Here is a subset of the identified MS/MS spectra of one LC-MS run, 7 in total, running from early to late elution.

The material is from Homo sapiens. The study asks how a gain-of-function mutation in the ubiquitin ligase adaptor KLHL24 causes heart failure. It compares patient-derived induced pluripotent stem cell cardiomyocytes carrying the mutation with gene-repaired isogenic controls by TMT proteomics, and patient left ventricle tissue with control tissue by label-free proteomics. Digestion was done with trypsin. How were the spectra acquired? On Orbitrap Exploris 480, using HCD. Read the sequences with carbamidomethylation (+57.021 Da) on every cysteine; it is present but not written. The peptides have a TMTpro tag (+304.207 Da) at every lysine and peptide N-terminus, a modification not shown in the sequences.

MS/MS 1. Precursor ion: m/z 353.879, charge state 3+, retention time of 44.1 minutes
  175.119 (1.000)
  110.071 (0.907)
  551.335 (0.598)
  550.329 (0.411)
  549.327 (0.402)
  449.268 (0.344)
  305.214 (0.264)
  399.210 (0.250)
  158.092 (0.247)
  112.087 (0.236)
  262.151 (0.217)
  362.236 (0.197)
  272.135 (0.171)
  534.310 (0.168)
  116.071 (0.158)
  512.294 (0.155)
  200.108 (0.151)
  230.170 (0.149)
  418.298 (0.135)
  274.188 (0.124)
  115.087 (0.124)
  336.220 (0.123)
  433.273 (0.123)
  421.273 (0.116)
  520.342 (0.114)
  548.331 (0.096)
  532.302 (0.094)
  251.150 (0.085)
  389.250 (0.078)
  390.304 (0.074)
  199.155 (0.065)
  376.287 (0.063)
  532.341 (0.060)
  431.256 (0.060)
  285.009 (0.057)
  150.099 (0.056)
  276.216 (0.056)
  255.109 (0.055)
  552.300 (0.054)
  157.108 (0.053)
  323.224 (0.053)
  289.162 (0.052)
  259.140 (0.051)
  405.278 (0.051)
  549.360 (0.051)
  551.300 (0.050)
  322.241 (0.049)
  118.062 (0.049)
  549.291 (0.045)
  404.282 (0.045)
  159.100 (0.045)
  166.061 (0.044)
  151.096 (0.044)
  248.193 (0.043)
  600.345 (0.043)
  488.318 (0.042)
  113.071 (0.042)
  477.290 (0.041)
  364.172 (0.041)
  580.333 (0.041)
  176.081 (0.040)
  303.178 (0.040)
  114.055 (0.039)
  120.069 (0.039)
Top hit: GSVLHSR
Confidence: very high, 99%
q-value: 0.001
Identified fragments:
175.12: y1
110.07: imm(H)
449.27: b2
305.21: cleaved tag
399.21: y3
158.09: y1-NH3
112.09: imm(R-NH3)
262.15: y2
362.24: b1
512.29: y4
200.11: y3²⁺
421.27: a2
520.34: a3
548.33: b3
251.15: int. LH
431.26: b2-H2O
157.11: y1-H2O

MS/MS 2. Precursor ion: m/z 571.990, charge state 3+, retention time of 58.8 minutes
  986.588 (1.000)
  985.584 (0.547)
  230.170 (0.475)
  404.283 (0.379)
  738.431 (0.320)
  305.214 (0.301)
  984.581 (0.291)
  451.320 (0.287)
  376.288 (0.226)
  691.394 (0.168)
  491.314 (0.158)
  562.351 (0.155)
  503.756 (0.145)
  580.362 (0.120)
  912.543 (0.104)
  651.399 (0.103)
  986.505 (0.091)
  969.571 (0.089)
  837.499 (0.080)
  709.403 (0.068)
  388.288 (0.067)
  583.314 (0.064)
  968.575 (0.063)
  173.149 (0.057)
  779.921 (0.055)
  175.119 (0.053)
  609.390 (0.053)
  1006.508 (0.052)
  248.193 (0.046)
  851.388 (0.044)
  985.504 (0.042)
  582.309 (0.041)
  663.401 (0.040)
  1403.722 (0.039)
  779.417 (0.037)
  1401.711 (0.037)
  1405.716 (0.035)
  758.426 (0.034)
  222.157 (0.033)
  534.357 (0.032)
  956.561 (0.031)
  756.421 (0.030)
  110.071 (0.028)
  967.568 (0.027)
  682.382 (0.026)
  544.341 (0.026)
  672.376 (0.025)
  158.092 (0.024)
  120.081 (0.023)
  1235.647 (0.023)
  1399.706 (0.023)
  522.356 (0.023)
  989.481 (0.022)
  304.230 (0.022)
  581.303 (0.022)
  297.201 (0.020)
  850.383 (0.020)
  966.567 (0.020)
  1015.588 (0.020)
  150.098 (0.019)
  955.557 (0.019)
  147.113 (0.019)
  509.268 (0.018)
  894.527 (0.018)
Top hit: RNNMADVSAK
Confidence: high, 90%
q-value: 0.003
Identified fragments:
305.21: cleaved tag
451.32: y1
503.76: b6²⁺
609.39: y3
1006.51: b6
672.38: b3-NH3
1235.65: y9-H2O
522.36: y2
989.48: b6-NH3
894.53: y6

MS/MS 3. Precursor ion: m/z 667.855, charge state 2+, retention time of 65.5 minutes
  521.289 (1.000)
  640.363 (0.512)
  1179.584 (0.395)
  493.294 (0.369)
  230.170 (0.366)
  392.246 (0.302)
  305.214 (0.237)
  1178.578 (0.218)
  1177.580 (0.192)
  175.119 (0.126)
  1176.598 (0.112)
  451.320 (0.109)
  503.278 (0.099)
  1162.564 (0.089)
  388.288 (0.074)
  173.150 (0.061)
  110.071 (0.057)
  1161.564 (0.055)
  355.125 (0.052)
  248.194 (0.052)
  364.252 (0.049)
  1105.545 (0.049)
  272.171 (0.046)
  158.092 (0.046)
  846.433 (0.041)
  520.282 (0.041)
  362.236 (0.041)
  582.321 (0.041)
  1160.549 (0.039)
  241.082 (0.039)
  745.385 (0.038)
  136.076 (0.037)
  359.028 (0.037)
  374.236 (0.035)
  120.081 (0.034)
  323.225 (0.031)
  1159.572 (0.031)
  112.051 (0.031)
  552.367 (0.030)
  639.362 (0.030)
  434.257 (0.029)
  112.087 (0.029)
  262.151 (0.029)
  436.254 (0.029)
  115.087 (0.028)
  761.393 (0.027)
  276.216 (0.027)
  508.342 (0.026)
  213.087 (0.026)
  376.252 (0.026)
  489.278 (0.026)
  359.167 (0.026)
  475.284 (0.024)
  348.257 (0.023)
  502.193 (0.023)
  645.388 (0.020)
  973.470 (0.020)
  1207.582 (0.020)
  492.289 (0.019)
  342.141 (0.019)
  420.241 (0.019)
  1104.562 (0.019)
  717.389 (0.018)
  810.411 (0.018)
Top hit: GYGYTINSR
Confidence: high, 90%
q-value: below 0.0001
Identified fragments:
305.21: cleaved tag
175.12: y1
158.09: y1-NH3
846.43: b5
362.24: b1
582.32: b3
745.39: b4
136.08: imm(Y)
112.09: imm(R-NH3)
262.15: y2
489.28: y4
359.17: y3-NH3
973.47: y8
717.39: a4
810.41: y7

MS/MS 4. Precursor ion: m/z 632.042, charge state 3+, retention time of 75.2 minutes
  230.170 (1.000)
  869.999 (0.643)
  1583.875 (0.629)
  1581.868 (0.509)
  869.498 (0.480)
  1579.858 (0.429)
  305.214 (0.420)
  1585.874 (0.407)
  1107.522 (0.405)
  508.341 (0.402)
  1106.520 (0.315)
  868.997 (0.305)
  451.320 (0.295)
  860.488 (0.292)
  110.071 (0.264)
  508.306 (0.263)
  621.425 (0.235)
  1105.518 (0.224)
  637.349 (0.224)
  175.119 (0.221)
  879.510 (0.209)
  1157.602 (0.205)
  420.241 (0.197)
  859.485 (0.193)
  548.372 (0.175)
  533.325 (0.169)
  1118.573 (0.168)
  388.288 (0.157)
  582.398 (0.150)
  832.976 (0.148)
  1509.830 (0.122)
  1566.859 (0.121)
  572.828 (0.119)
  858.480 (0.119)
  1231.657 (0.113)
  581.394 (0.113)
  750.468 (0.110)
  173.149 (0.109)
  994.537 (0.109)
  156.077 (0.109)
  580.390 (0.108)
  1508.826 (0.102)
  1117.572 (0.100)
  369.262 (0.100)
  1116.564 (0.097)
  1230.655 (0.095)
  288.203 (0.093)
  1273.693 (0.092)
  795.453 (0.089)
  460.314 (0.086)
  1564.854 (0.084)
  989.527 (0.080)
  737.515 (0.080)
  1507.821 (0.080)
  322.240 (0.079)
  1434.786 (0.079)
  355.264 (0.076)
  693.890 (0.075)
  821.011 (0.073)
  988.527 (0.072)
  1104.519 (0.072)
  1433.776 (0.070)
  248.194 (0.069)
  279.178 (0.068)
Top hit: KYDEELGK
Confidence: very high, 99%
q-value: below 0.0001
Identified fragments:
305.21: cleaved tag
508.34: y2
451.32: y1
508.31: b3²⁺
621.43: y3
637.35: b5²⁺
879.51: y5
1157.60: y7
572.83: b4²⁺
750.47: y4
994.54: y6
369.26: b1²⁺
1273.69: b5
737.52: b1
693.89: b6²⁺

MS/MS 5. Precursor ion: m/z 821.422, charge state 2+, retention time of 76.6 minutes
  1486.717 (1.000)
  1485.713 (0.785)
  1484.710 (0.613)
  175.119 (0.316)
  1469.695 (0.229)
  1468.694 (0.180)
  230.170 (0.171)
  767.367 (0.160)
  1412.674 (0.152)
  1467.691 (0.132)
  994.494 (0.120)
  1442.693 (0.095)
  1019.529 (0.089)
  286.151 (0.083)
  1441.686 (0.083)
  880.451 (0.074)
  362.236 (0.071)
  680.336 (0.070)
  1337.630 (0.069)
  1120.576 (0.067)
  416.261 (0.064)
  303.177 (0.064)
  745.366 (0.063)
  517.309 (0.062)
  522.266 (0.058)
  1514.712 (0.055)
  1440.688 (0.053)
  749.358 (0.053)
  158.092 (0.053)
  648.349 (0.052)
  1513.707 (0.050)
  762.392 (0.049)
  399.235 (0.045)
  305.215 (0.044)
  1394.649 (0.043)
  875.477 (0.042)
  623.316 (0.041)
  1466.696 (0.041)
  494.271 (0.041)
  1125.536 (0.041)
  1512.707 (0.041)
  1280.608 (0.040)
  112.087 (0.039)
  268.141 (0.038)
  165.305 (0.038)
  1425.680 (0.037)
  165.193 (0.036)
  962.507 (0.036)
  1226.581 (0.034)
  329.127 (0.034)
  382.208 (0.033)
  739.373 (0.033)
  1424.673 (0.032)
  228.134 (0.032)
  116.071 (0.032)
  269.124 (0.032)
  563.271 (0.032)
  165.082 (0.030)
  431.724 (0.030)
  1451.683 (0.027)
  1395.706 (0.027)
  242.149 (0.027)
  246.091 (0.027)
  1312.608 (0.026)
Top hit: GCTGSLNMTLQR
Confidence: very high, 99%
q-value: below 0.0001
Identified fragments:
175.12: y1
767.37: b5
994.49: b7
1019.53: y9
286.15: y2-NH3
880.45: b6
362.24: b1
680.34: b4
1120.58: y10
416.26: y3
303.18: y2
745.37: y6-NH3
517.31: y4
522.27: b2
749.36: b5-H2O
158.09: y1-NH3
648.35: y5
762.39: y6
399.24: y3-NH3
305.22: cleaved tag
875.48: y7
623.32: b3
494.27: a2
1125.54: b8
1280.61: y11
112.09: imm(R-NH3)
962.51: y8
1226.58: b9
739.37: a5

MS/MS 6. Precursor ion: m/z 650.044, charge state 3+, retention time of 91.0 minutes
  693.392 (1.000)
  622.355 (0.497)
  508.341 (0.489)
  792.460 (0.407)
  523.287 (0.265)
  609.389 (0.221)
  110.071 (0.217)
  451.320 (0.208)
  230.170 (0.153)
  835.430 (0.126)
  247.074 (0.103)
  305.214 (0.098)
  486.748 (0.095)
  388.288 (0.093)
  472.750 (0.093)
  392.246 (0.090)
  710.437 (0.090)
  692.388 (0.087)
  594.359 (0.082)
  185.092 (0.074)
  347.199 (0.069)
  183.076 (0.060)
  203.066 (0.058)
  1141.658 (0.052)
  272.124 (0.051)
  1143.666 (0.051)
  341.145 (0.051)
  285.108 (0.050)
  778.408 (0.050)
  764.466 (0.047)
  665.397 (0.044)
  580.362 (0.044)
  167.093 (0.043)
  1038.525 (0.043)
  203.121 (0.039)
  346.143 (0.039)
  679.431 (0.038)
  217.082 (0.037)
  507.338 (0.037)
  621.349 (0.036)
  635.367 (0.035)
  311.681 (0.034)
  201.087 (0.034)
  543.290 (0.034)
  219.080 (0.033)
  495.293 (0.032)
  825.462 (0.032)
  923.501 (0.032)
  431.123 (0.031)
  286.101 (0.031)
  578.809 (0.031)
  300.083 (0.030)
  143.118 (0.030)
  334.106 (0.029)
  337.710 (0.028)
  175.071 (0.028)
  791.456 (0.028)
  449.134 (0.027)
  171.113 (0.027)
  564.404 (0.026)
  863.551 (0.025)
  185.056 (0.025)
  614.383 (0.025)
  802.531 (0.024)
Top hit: ACLEGHLAIVEK
Confidence: high, 90%
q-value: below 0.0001
Identified fragments:
110.07: imm(H)
451.32: y1
835.43: b5
305.21: cleaved tag
486.75: b6²⁺
778.41: b4
580.36: y2
679.43: y3
543.29: b7²⁺
578.81: b8²⁺
863.55: y5
Probable co-eluting peptide: SMVAVMDSDTTGK, 3+, precursor 650.68. Ions: y2 508.34, b2 523.29, y3 609.39, b3 622.36, b4 693.39, y4 710.44, b5 792.46, y5 825.46, b6 923.50, b7 1038.53

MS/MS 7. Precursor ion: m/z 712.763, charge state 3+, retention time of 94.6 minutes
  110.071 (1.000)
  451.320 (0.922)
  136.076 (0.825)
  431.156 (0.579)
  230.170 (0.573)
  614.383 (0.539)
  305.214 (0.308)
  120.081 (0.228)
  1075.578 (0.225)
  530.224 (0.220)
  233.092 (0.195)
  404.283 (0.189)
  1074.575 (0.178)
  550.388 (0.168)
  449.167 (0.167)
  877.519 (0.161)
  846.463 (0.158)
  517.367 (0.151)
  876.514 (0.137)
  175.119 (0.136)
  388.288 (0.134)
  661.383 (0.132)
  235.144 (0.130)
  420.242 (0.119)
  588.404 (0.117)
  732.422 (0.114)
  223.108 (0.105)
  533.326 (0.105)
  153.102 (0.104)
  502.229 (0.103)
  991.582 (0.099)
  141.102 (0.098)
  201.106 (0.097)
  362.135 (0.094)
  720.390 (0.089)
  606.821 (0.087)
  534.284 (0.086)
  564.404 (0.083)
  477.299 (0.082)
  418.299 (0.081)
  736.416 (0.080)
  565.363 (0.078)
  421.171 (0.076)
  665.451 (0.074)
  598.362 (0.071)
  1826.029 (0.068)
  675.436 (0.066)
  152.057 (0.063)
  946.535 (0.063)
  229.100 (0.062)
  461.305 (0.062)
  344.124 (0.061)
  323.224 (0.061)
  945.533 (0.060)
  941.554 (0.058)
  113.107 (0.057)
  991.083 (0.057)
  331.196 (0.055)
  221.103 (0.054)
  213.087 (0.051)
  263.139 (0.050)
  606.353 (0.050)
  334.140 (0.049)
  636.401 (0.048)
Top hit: KSELEFETLK
Confidence: very high, 99%
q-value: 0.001
Identified fragments:
451.32: y1
305.21: cleaved tag
120.08: imm(F)
564.40: y2
477.30: b3²⁺
736.42: b7²⁺
665.45: y3
598.36: b5²⁺
941.55: y5